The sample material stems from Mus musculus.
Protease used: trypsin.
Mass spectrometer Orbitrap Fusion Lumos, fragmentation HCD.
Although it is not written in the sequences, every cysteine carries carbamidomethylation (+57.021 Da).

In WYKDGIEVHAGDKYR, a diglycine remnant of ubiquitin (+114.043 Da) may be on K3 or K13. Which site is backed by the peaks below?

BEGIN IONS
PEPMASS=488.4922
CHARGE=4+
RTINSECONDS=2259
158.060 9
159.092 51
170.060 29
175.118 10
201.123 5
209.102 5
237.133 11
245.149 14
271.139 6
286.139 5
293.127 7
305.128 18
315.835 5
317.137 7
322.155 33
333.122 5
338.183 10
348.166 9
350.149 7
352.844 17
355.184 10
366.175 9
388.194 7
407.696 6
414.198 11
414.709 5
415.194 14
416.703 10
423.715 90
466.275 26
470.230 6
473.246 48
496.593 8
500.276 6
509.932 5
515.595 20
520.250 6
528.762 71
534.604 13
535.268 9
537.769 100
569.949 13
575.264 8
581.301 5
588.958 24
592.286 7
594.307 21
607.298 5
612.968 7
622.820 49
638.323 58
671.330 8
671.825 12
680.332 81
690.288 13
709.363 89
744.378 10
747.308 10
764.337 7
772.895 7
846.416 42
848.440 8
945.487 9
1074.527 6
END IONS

y7²⁺ at 423.715, y9²⁺ at 537.769 and y6 at 709.363: consistent with K3, not with K13. The modification lies on K3, hence WYK[+114.0429]DGIEVHAGDKYR.

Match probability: 99%
Fragment ions: [(537.769, "y9²⁺"), (423.715, "y7²⁺"), (709.363, "y6"), (680.332, "y12²⁺"), (528.762, "y9-H2O²⁺"), (638.323, "y5"), (159.092, "W immonium"), (622.820, "y11²⁺"), (473.246, "y8²⁺"), (846.416, "y7"), (322.155, "a2"), (466.275, "y3"), (588.958, "y14³⁺"), (594.307, "y10²⁺"), (415.194, "int K[+114.0429]DG"), (534.604, "y13³⁺"), (690.288, "b4-NH3"), (671.825, "y12-NH3²⁺"), (237.133, "int VH"), (355.184, "y6²⁺"), (175.118, "y1"), (747.308, "b5-NH3"), (338.183, "y2"), (945.487, "y8"), (366.175, "int EVH"), (348.166, "int EVH-H2O"), (671.330, "y12-H2O²⁺"), (575.264, "b3-NH3"), (764.337, "b5"), (350.149, "b2"), (592.286, "b3"), (1074.527, "y9"), (581.301, "y4"), (209.102, "int HA"), (315.835, "y8³⁺"), (286.139, "int DGI"), (414.709, "y7-H2O²⁺")]